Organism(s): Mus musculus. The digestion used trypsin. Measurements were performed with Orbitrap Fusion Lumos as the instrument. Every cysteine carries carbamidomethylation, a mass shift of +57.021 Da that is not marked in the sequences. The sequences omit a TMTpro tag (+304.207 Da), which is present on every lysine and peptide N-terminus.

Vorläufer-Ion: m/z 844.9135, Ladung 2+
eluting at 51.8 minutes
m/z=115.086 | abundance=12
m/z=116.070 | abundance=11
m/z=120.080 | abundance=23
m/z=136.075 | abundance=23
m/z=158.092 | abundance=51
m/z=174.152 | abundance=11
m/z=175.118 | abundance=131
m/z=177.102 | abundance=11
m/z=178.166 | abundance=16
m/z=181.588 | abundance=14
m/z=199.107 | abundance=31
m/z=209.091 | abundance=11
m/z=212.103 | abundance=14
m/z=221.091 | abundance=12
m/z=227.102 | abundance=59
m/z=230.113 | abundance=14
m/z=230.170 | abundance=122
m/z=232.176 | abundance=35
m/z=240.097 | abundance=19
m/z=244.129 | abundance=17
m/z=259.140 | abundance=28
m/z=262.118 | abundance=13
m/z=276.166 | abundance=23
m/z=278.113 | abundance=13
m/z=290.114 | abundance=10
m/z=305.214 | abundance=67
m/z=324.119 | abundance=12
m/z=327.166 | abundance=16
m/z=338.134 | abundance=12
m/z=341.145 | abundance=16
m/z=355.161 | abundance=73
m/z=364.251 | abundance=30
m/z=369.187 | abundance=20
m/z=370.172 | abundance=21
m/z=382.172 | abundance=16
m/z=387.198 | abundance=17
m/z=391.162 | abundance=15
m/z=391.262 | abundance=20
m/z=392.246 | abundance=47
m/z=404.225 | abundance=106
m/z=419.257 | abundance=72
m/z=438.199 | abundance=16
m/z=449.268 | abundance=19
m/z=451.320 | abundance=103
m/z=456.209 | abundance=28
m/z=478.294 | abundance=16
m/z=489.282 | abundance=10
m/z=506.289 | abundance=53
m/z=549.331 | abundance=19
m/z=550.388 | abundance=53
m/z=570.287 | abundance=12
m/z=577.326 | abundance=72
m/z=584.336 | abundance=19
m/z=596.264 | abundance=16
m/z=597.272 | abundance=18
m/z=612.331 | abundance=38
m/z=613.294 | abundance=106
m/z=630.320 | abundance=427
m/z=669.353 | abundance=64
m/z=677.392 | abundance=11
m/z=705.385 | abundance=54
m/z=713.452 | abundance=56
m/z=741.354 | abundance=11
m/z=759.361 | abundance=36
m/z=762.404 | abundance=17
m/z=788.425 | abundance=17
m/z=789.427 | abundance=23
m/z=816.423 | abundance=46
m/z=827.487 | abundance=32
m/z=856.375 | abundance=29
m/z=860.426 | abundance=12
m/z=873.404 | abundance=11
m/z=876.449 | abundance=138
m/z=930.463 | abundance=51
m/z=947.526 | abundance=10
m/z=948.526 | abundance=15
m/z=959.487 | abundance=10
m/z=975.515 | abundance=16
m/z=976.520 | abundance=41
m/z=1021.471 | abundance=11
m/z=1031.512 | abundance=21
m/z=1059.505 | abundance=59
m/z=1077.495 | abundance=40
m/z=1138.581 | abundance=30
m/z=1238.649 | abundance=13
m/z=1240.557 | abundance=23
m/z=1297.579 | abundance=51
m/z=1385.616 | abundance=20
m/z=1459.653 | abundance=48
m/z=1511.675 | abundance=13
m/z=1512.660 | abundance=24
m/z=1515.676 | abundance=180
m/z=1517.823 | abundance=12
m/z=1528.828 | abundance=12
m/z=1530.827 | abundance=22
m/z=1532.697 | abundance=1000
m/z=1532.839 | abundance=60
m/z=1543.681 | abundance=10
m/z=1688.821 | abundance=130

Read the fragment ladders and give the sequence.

The precursor ion at m/z 844.9135 carries charge 2+, so its neutral mass is 1687.812 Da.

From the C-terminus, the y series, with water plus one proton (19.018) as its origin:
y1 175.118: +156.100 = R
y2 276.166: +101.048 = T
y3 404.225: +128.059 = Q
y5 630.320: +226.095 = a gap that fits E + P (order open)
y6 759.361: +129.041 = E
y7 873.404: +114.043 = N
y9 1077.495: +204.091 = a gap that fits F + G (order open)
y10 1240.557: +163.062 = Y
y11 1297.579: +57.022 = G
Spacing between the final y ion and MH+: 391.24 = S with the terminal +304.21

b ladder from the N-terminus, baseline proton = 1.007:
b1 392.246: +391.239 = S with the terminal +304.21
b2 449.268: +57.022 = G
b3 612.331: +163.063 = Y
b4 669.353: +57.022 = G
b5 816.423: +147.070 = F
b6 930.463: +114.040 = N
b7 1059.505: +129.042 = E

That gives SGYGFNE[226.095]QTR; these steps do not settle the rest.

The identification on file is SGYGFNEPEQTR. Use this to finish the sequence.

- PE: calculated 226.095, observed 226.095
Peptide mass: 1687.813 Da (calculated).

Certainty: firm, 99%
Explained peaks: 120.080 F immonium | 136.075 Y immonium | 158.092 y1-NH3 | 175.118 y1 | 259.140 y2-NH3 | 276.166 y2 | 278.113 int. GYG | 305.214 tag ion | 341.145 int. NEP | 355.161 int. PEQ | 364.251 a1 | 387.198 y3-NH3 | 391.162 int. FNE | 392.246 b1 | 404.225 y3 | 449.268 b2 | 456.209 int. PEQT | 584.336 a3 | 612.331 b3 | 613.294 y5-NH3 | 630.320 y5 | 669.353 b4 | 741.354 y6-H2O | 759.361 y6 | 788.425 a5 | 816.423 b5 | 856.375 y7-NH3 | 873.404 y7 | 930.463 b6 | 1031.512 a7 | 1059.505 b7 | 1077.495 y9 | 1240.557 y10 | 1297.579 y11 | 1688.821 precursor
Looks chimeric with: NSAQGNVYVK (2+, m/z 844.48): 451.320 y1 | 506.289 b2 | 550.388 y2 | 577.326 b3 | 705.385 b4 | 713.452 y3 | 762.404 b5 | 876.449 b6 | 975.515 b7 | 1138.581 b8